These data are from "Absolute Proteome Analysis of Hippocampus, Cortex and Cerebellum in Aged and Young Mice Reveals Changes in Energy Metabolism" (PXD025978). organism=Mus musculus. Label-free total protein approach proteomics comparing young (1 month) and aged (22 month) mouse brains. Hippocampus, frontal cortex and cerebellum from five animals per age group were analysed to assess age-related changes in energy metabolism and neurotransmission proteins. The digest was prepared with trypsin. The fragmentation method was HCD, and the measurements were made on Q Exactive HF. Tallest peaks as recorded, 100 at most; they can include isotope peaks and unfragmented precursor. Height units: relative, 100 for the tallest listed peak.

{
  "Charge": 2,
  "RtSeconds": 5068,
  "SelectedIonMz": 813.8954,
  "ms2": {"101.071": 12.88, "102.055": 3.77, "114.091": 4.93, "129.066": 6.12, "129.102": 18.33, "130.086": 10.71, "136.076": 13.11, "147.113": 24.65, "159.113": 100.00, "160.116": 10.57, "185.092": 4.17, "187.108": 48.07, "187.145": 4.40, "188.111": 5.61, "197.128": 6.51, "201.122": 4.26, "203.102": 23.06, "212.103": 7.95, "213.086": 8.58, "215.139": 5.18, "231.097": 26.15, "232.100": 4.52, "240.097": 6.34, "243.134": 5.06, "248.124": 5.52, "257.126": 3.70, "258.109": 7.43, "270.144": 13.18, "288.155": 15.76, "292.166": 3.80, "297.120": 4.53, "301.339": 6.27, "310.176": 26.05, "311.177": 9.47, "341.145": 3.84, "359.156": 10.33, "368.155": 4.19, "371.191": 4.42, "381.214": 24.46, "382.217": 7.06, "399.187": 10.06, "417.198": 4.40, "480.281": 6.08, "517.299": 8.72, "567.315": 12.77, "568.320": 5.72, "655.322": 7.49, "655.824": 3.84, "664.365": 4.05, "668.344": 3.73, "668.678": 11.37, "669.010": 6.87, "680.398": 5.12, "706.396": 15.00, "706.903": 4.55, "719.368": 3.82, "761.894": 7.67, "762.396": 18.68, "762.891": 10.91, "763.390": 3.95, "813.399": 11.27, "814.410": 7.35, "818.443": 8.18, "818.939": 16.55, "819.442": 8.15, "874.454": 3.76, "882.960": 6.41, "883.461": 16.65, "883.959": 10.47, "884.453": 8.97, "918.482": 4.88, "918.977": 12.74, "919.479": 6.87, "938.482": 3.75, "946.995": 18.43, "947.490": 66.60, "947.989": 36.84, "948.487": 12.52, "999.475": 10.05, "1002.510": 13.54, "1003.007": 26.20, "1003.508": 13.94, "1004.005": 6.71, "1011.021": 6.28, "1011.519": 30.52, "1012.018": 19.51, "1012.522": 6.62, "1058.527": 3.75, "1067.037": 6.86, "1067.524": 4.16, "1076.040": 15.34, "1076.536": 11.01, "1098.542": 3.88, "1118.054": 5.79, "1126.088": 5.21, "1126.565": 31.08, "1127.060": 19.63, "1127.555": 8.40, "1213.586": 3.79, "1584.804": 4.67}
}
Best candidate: ITCPNVDGYFPSSVK (confidence 0.90)
Elemental formula: C73H111N17O23S
Precursor error: +0.2 ppm
Matched intensity: 10%
Cleavages seen: 7 of 14
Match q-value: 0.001
Taxon: Mus musculus
Measured neutral mass: 1625.776 Da
Residues whose order the peaks leave open: I1-T2, P4-N5, D7-Y9, P11-V14
Explained peaks:
ion	m/z
y1-H2O	129.102
y1-NH3	130.086
Imm-Y	136.076
y1	147.113
a2	187.145
b2-H2O	197.128
b2	215.139
y5	517.299
y12²⁺	655.322
y12²⁺ isotope	655.824
y6	664.365
y9	999.475
y10	1098.542